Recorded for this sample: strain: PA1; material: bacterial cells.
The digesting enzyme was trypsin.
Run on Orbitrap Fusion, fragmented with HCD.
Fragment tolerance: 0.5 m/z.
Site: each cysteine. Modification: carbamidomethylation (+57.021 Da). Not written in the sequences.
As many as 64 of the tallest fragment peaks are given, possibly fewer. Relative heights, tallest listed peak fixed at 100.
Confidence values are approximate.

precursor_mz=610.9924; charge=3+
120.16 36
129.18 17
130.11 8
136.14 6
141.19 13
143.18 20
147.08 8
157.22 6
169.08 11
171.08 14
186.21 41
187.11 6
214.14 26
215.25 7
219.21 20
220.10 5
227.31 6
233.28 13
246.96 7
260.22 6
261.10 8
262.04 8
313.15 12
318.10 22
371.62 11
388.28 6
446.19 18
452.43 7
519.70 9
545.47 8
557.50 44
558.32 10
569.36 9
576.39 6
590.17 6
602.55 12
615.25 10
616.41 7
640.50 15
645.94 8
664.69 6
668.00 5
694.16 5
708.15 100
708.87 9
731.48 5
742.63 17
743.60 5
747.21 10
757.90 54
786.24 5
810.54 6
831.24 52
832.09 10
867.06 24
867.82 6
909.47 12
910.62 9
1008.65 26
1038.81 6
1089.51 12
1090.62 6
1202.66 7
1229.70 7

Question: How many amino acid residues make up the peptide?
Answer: A total of 17 residues.

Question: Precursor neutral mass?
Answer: Taking the proton mass 1.00728 off the m/z and then multiplying by 3 gives 1829.955 Da.

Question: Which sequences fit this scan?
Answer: VAFVSVDPERDTPASLK (confidence 0.99)

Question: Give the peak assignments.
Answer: y(1) at 147.08; y(2) at 260.22; y(7) at 731.48; y(10)^2 at 557.50; y(11)^2 at 615.25; y(12)^2 at 664.69; y(13)^2 at 708.15; y(15)^2 at 831.24; b(2) at 171.08; b(3) at 318.10; b(15)^2 at 786.24; y(1)-18 at 129.18; a(2) at 143.18; immonium F at 120.16

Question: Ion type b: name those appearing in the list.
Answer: b2, b3 and b15.